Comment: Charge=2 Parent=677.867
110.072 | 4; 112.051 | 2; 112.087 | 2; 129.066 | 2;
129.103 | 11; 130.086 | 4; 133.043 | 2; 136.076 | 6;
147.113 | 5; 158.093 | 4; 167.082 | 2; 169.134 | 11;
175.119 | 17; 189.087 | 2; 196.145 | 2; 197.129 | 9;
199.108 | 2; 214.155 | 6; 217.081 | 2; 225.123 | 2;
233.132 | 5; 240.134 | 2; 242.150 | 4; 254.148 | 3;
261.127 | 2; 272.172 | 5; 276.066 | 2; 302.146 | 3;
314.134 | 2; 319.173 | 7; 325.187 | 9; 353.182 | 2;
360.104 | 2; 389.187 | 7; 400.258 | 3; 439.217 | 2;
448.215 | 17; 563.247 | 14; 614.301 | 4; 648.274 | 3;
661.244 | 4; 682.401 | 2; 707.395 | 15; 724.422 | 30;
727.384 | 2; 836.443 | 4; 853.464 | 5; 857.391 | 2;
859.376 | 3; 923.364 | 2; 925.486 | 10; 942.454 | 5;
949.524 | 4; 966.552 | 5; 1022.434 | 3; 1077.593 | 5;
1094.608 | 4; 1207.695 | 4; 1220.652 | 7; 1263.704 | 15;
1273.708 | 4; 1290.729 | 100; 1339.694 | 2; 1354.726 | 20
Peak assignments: 112.087 is immonium R-NH3; 158.093 is y(1)-NH3; 175.119 is y(1); 197.129 is b(2)-CH4SO; 233.132 is a(2); 261.127 is b(2); 272.172 is y(2); 325.187 is b(3)-CH4SO; 389.187 is b(3); 707.395 is y(6)-NH3; 724.422 is y(6); 836.443 is y(7)-NH3; 853.464 is y(7); 949.524 is y(8)-NH3; 966.552 is y(8); 1094.608 is y(9); 1207.695 is y(10); 1354.726 is prec
Best match: M(ox)LQLEPAQRPR (very strong, 99%)
Modifications: oxidation on M1
Calculated mass: 1353.7187 Da
Intensity explained: 34%
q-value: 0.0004

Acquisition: Organisms in this study: Spodoptera frugiperda and Trichoplusia ni. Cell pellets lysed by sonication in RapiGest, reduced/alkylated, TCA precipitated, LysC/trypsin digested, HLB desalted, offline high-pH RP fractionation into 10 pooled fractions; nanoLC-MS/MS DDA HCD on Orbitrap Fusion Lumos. Experimental condition: strain: Sf21; material: cells; extract: tryptic peptides, high pH reversed-phase prefractionated; method: MaxQuant Andromeda peak list, HCD FTMS. Proteins were digested with trypsin. The peak lists were processed by MaxQuant, which moves fragments of known charge to their 1+ m/z.